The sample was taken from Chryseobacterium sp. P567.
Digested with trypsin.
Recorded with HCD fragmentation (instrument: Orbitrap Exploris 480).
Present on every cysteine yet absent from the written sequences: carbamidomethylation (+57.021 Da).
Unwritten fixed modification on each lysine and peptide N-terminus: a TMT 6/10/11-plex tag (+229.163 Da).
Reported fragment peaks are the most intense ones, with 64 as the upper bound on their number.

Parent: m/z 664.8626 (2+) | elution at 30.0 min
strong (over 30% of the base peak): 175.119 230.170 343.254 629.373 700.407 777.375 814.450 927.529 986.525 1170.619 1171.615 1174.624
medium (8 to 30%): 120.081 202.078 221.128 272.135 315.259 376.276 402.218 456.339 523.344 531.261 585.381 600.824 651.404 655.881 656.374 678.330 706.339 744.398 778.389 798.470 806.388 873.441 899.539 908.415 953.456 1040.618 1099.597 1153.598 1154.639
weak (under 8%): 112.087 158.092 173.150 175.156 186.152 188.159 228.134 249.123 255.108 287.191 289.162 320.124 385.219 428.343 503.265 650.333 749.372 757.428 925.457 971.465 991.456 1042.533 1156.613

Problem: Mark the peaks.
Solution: y1 +K (376.276) | y2 +F (523.344) | y3 +Q (651.404) | y4 +F (798.470) | y6 +DE (1042.533) | b1 +G (287.191) | b2 +D (402.218) | b3 +E (531.261) | b4 +F (678.330) | b5 +Q (806.388) | b6 +F (953.456) | a3 (503.265) | a4 (650.333) | a5 (778.389) | a6 (925.457) | imm F (120.081) | whole tag (230.170)

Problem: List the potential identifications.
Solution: GDEFQFK (confidence 90%)
Likely co-fragmented peptide: LIEDGGIINR (2+, m/z 664.89): y1 (175.119) | y2 (289.162) | b2 (456.339) | b3 (585.381) | y6 (629.373) | b4 (700.407) | y7 (744.398) | b5 (757.428) | b6 (814.450) | y8 (873.441) | b7 (927.529) | y9 (986.525) | b8 (1040.618)